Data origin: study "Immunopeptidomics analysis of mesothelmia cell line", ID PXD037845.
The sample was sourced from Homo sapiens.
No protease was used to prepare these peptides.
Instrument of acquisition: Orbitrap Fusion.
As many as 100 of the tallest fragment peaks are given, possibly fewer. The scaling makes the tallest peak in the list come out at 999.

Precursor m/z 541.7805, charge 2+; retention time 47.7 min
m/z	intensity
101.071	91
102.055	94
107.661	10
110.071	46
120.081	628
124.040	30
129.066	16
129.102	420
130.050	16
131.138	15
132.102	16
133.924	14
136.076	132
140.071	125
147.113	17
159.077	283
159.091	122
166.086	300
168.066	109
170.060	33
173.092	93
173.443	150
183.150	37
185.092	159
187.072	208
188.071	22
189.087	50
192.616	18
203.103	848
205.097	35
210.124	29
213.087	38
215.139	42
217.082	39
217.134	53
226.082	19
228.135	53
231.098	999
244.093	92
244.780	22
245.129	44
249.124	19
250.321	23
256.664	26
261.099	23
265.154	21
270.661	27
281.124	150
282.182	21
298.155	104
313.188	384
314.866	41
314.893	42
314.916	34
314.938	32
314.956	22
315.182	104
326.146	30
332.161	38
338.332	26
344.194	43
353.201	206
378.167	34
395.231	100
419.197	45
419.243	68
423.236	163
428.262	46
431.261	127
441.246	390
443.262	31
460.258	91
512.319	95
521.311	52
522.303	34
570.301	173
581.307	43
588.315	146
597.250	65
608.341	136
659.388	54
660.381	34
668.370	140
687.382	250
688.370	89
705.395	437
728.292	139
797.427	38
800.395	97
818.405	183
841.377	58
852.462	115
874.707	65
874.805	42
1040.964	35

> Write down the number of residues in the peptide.
Peptide length = 9 residues.

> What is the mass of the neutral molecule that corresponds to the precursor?
By the relation M = (m/z − 1.00728) × 2, M is 1081.546 Da.

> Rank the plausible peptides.
TEFPSKQVF, probability 99%

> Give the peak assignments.
y1: 166.086
y2: 265.154
y4: 521.311
y5: 608.341
y6: 705.395
y6^2: 353.201
y7: 852.462
b2: 231.098
b3: 378.167
b7: 818.405
y6-18: 687.382
y6-17: 688.370
y6-18^2: 344.194
b2-18: 213.087
b7-18: 800.395
a2: 203.103
int PS: 185.092
int FP-28: 217.134
int QV: 228.135
int FP: 245.129
int PSK: 313.188
int FPS: 332.161
int PSKQ: 441.246
int SKQV: 443.262
int FPSK: 460.258
immonium Q: 101.071
immonium E: 102.055
immonium F: 120.081

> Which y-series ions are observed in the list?
y1, y2, y4, y5, y6 and y7.